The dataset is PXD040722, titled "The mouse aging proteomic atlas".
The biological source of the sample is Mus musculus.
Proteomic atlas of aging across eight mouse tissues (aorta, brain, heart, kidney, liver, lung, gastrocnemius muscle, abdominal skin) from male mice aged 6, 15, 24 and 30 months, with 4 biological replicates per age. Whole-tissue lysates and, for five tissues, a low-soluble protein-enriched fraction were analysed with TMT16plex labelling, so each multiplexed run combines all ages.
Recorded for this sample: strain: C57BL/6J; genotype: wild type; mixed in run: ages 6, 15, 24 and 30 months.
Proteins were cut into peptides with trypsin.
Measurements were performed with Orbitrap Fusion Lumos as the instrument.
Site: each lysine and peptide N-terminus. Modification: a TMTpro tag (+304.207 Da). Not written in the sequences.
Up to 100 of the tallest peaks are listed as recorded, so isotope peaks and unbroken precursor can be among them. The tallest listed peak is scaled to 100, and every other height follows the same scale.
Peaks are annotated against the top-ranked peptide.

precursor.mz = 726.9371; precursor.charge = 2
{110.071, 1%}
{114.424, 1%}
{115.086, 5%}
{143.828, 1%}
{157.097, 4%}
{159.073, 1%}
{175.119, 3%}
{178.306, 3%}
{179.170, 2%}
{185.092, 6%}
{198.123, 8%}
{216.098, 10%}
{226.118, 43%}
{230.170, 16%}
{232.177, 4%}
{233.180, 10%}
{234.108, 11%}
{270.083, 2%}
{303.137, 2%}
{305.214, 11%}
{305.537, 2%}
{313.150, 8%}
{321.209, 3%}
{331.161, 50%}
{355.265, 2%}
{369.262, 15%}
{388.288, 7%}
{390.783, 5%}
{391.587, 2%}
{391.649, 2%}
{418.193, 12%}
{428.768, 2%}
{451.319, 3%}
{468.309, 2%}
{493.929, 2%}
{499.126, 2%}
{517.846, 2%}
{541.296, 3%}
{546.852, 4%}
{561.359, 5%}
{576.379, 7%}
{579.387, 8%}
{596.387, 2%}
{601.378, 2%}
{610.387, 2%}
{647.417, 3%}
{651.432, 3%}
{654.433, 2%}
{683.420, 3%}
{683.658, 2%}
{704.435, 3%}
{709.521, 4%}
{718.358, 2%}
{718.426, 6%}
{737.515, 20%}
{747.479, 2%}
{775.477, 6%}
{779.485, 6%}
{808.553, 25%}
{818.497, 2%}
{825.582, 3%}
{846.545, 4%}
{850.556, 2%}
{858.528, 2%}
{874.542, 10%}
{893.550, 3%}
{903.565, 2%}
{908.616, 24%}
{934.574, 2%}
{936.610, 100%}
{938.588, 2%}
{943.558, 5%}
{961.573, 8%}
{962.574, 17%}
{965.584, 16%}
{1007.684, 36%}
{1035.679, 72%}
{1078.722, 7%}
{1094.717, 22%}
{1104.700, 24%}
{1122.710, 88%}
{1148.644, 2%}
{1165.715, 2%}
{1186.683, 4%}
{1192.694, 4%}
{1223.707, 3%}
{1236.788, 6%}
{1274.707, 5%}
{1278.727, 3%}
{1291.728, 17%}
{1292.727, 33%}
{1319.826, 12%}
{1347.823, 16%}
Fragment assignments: 157.097 = int(SP-CO); 185.092 = int(SP); 198.123 = int(PQ-CO); 216.098 = y2-H2O; 226.118 = int(PQ); 234.108 = y2; 305.214 = cleaved tag; 313.150 = y3-H2O; 331.161 = y3; 418.193 = y4; 601.378 = b6-H2O(2+); 610.387 = b6(2+); 709.521 = a1; 718.426 = p-NH3(2+); 737.515 = b1; 808.553 = b2; 908.616 = a3; 936.610 = b3; 1007.684 = a4; 1035.679 = b4; 1094.717 = a5; 1104.700 = b5-H2O; 1122.710 = b5; 1319.826 = a7; 1347.823 = b7
Shortlist:
1. KAQVSPQS (high, 99%)
Elemental formula: C51[13C]14H111N13[15N]4O19
Precursor mass error: +0.2 ppm
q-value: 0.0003
Source protein: Serine/arginine repetitive matrix protein 1 (Srrm1, Q52KI8)
Observed mass: 1451.860 Da